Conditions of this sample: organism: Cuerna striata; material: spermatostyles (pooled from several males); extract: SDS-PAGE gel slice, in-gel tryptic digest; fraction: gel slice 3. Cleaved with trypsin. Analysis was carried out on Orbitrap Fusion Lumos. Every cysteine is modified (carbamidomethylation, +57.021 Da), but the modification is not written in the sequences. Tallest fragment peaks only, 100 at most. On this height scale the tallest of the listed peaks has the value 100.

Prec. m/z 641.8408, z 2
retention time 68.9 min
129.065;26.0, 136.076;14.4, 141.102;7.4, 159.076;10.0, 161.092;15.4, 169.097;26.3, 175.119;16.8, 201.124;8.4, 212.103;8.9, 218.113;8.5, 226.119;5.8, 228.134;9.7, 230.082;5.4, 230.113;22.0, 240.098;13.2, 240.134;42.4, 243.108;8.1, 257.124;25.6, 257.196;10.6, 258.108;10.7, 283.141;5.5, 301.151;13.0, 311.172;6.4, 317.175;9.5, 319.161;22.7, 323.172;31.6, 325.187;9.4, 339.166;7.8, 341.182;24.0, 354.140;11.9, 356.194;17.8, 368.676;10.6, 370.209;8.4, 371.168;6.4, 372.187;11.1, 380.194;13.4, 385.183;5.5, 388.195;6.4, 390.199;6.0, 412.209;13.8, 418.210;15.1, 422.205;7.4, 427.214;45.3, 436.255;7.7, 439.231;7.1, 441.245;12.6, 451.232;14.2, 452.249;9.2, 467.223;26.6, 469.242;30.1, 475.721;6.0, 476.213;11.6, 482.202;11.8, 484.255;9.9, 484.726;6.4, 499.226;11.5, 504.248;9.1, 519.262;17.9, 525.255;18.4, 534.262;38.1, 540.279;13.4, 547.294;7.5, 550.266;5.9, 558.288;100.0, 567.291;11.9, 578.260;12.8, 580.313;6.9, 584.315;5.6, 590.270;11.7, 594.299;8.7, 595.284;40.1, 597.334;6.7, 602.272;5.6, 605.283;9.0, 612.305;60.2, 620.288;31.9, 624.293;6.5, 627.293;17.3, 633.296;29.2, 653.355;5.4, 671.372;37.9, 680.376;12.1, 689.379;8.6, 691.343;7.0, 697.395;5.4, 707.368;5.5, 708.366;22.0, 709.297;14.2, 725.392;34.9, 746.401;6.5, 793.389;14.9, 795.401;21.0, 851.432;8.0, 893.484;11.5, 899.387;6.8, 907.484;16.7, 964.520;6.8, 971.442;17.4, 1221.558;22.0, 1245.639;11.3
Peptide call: GAQQNIIPAATGAA 0.99
Molecular formula: C54H91N17O19; Precursor mass error: -0.5 ppm; Backbone bonds with an ion: 10 of 13; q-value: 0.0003; Precursor neutral mass: 1281.667 Da; Termini: one end was not made by the enzyme
Peak identities: 129.065 = b2+, 161.092 = y2+, 212.103 = internal ATG-H2O, 218.113 = y3+, 230.113 = internal ATG, 240.098 = b3-NH3+, 240.134 = internal PAA, 257.124 = b3+, 301.151 = y4-H2O+, 319.161 = y4+, 341.182 = internal PAAT, 356.194 = internal QNI, 371.168 = internal QQN, 372.187 = y5-H2O+, 385.183 = b4+, 390.199 = y5+, 469.242 = internal PAATGA, 482.202 = b5-NH3+, 499.226 = b5+, 540.279 = y7-H2O+, 558.288 = y7+, 584.315 = a6+, 594.299 = b6-H2O+, 595.284 = b6-NH3+, 612.305 = b6+, 671.372 = y8+, 697.395 = a7+, 708.366 = b7-NH3+, 725.392 = b7+, 893.484 = b9+, 964.520 = b10+